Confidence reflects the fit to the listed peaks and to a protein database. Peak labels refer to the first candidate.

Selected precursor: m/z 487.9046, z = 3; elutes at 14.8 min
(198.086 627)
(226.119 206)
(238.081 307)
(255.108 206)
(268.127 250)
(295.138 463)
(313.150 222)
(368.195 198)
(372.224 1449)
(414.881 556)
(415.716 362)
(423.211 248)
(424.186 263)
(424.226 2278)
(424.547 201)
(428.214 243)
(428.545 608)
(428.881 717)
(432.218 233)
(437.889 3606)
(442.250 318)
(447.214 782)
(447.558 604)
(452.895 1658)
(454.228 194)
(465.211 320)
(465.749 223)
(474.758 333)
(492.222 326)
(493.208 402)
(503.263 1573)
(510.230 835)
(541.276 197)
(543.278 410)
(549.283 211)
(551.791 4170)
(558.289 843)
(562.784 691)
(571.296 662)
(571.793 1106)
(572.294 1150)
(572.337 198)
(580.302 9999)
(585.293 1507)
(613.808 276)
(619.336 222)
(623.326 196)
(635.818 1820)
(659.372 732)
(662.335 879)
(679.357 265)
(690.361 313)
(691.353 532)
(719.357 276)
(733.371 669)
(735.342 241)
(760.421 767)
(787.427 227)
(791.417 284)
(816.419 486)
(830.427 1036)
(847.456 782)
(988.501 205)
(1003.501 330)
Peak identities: nothing assigned
Assignment: not identified
Neutral mass: 1460.692 Da

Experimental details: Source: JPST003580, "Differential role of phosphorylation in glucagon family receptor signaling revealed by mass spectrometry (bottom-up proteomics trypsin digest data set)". Source organism: Homo sapiens. Digestion was done with trypsin.